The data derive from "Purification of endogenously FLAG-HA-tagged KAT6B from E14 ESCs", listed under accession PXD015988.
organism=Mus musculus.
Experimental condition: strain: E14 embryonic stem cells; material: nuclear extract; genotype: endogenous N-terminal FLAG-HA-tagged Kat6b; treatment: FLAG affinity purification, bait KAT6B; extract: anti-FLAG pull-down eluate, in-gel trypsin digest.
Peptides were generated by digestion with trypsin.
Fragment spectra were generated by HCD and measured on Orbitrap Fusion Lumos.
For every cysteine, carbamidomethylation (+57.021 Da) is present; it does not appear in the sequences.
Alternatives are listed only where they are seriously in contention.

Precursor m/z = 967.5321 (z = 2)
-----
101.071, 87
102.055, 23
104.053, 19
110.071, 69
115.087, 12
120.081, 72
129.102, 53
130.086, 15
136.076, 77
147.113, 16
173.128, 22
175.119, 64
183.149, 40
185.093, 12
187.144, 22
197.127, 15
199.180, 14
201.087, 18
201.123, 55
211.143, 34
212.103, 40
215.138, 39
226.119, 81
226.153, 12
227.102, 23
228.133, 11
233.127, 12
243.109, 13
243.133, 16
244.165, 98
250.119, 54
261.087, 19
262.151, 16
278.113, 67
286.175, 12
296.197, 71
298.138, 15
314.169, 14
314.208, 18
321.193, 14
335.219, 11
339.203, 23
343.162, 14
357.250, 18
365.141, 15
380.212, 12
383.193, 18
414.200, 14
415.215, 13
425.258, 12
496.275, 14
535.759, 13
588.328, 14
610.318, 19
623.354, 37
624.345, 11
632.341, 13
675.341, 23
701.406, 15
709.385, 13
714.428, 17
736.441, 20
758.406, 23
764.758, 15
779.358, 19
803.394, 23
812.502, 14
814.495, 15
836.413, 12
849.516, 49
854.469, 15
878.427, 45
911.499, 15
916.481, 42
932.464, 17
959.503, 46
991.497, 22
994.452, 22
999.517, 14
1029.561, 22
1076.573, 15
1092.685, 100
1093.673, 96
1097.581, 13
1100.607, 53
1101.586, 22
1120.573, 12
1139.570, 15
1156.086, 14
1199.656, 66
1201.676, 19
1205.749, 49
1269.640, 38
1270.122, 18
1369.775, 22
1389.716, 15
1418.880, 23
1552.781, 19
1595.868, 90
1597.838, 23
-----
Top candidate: LPQPEAVVALLQGVQTDR, 90%
Calculated monoisotopic mass: 1933.0633 Da
Mass error: -7.0 ppm
Matched intensity: 22%
Backbone bonds with an ion: 10 of 17
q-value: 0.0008
Protein: Protein scribble homolog (Scrib, Q80U72)
Measured neutral mass: 1933.050 Da
Ions assigned: 101.071 = immonium Q; 102.055 = immonium E; 175.119 = y1; 183.149 = a2; 211.143 = b2; 321.193 = b3-H2O; 339.203 = b3; 675.341 = y6; 803.394 = y7; 916.481 = y8; 1029.561 = y9; 1100.607 = y10; 1199.656 = y11; 1369.775 = y13; 1595.868 = y15